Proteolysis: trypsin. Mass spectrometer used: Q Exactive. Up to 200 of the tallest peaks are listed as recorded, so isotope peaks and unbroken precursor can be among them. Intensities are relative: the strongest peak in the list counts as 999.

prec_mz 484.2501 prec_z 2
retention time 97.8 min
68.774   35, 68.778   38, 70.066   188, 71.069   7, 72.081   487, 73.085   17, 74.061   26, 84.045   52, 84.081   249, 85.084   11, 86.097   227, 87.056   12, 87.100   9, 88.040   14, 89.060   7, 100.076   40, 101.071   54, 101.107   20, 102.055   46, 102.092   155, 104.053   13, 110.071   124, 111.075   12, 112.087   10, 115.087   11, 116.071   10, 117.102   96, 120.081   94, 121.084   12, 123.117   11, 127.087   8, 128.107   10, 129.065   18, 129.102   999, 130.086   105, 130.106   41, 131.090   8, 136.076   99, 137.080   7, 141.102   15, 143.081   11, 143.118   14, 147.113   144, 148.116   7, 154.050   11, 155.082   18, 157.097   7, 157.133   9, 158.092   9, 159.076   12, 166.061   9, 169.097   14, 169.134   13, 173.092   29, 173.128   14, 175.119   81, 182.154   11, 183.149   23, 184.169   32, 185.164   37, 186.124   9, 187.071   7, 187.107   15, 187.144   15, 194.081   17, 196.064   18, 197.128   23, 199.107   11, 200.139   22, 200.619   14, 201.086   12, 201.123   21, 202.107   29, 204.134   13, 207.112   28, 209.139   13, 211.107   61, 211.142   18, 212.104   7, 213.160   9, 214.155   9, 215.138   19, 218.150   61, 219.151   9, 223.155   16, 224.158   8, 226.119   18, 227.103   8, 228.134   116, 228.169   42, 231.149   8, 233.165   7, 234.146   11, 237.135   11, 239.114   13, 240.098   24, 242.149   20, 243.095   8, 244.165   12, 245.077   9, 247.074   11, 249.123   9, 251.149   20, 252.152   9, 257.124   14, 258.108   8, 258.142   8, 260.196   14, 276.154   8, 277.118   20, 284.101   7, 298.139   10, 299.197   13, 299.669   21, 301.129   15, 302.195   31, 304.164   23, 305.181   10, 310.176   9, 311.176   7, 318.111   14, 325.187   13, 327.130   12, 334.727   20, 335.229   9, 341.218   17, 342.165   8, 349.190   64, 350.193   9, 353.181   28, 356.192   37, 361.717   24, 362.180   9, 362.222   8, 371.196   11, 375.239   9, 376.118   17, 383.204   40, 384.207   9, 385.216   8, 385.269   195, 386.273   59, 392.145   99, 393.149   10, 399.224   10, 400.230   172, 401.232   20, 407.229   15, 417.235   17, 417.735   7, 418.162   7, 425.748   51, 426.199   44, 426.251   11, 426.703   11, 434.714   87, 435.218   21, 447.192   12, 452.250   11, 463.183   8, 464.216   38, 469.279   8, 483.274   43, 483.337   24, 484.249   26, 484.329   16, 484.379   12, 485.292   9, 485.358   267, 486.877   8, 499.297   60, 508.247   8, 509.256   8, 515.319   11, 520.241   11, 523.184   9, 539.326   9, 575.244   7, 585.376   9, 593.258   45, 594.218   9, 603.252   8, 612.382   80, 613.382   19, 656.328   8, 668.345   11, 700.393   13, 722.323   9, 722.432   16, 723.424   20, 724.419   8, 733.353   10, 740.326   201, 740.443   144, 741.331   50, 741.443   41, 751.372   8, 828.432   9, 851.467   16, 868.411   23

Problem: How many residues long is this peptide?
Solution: 8 residues.

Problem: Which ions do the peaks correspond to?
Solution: 72.081 is imm(V), 73.085 is imm(V) M+1, 84.045 is imm(E-H2O), 84.081 is imm(K-NH3), 85.084 is imm(K-NH3) M+1, 88.040 is imm(D), 101.107 is imm(K), 102.055 is imm(E), 104.053 is imm(M), 120.081 is imm(F), 121.084 is imm(F) M+1, 129.102 is y1-H2O, 130.086 is y1-NH3, 130.106 is y1-H2O M+1, 131.090 is y1-NH3 M+1, 147.113 is y1, 148.116 is y1 M+1, 200.139 is y2-H2O, 201.123 is y2-NH3, 211.142 is b2-NH3, 218.150 is y2, 219.151 is y2 M+1, 228.169 is b2, 318.111 is DMA internal, 349.190 is y3, 350.193 is y3 M+1, 375.239 is b3, 376.118 is EDM internal, 392.145 is FED internal, 393.149 is FED internal M+1, 426.199 is y7-NH3++, 426.703 is y7-NH3++ M+1, 434.714 is y7++, 435.218 is y7++ M+1, 447.192 is y4-NH3, 464.216 is y4, 484.249 is parent++, 520.241 is KFED internal, 523.184 is FEDM internal, 575.244 is y5-H2O, 593.258 is y5, 722.323 is y6-H2O, 740.326 is y6, 741.331 is y6 M+1, 868.411 is y7

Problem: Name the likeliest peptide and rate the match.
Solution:
1. VKFEDMAK	secure, 99%
Probably co-isolated: VQQLVPQR (2+), giving 175.119 is y1, 228.134 is b2, 356.192 is b3, 400.230 is y3, 499.297 is y4, 612.382 is y5, 740.443 is y6